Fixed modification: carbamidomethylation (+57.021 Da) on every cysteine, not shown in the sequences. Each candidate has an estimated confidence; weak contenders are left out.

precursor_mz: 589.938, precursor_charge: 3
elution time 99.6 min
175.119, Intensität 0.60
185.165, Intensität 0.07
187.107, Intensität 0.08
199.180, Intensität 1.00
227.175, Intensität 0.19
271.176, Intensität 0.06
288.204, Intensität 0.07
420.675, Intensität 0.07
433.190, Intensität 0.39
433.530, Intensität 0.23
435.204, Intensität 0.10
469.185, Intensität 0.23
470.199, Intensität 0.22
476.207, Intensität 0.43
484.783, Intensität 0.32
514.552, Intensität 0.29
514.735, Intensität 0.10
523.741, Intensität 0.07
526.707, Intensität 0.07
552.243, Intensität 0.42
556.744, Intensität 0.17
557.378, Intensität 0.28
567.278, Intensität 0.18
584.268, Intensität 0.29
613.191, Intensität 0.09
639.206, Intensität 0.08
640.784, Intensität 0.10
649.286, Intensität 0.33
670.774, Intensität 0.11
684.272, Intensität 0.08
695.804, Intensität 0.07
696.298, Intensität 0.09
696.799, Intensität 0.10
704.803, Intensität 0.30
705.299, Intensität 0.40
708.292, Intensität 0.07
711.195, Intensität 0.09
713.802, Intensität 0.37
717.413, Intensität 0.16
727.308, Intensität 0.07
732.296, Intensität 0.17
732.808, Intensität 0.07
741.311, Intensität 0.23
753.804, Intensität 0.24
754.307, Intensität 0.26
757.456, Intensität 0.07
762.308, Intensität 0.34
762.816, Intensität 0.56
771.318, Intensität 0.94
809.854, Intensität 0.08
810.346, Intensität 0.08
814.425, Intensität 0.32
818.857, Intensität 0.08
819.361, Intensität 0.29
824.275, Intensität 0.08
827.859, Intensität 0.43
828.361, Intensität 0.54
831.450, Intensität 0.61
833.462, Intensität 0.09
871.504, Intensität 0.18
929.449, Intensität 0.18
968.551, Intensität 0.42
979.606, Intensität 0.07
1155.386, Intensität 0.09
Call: LLDEGQAGDNCGVLLR with a calcium ion in place of two protons (+37.947 Da) (unlocalised)
Conf.: fairly confident
Protein: Elongation factor Tu (tuf, Q6MJ00) | Species: Bdellovibrio bacteriovorus | Precursor neutral mass: 1766.792 Da
Annotated peaks: y1 +R at 175.119 | y2 +L at 288.204 | y5 +GVL at 557.378 | y6 +C at 717.413 | y7 +N at 831.450 | y10(2+) +AGD(ca) at 556.744 | y12(2+) +GQ at 649.286 | y13(2+) +E at 713.802 | y13(3+) at 476.207 | y14(2+) +D at 771.318 | y14(3+) at 514.552 | y15(2+) +L at 827.859 | y15(3+) at 552.243 | b2 +LL at 227.175 | y2-17 at 271.176 | y7-17 at 814.425 | y13-18(2+) at 704.803 | y13-17(2+) at 705.299 | y14-18(2+) at 762.308 | y14-17(2+) at 762.816 | y15-18(2+) at 818.857 | a2 at 199.180 | parent-17(3+) at 584.268 | y15(2+) isotope at 828.361

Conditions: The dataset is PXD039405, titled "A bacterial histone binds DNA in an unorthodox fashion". Conditions of this sample: organism: Bdellovibrio bacteriovorus; material: cells; extract: whole cell extract; method: Q Exactive, HCD, 120 min gradient. Digest: trypsin. These are HCD spectra.